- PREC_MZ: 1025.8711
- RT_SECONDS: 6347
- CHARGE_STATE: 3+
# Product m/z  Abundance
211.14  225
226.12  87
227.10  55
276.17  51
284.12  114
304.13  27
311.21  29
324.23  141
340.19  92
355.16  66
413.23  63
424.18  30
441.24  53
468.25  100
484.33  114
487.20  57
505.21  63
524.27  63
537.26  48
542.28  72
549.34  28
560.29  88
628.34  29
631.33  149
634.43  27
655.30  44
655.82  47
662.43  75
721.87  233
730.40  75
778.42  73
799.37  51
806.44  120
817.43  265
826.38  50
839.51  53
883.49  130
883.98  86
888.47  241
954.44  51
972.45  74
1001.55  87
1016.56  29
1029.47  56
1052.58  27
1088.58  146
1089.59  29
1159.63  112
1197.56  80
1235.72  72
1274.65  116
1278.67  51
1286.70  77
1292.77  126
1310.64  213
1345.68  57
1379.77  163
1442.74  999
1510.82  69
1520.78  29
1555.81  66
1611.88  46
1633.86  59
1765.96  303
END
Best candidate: AMTGGSPELQGPALPLLPADASLASVAFHTR, probability 0.50; alternatively AMTGGSPELQGPALPLIPADASLASVAFHTR, probability 0.50
These differ only by I and L, which have the same mass.
Neutral mass: 3074.591 Da
Explained peaks (first sequence): y2 (276.17), y3 (413.23), y4 (560.29), y5 (631.33), y6 (730.40), y7 (817.43), y8 (888.47), y9 (1001.55), y10 (1088.58), y11 (1159.63), y12 (1274.65), y13 (1345.68), y14 (1442.74), y14++ (721.87), y15 (1555.81), y15++ (778.42), y17 (1765.96), y17++ (883.49), y21++ (1052.58), b3 (304.13), b6 (505.21), b10 (972.45), b11 (1029.47), b13 (1197.56), b14 (1310.64), b16 (1520.78), b17 (1633.86), y4-H2O (542.28), b6-H2O (487.20), b9-H2O (826.38), b10-H2O (954.44), internal-LP (211.14), internal-GPA (226.12), internal-PE (227.10), internal-PAD (284.12), internal-LPL (324.23), internal-PEL (340.19), internal-PADA (355.16), internal-PELQ (468.25)

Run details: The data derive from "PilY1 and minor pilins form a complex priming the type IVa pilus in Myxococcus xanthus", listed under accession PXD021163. Biological source: Myxococcus xanthus DK 1622. The sample: strain: DK1622 derivative. The protease used was trypsin. Note that the instrument was Q Exactive.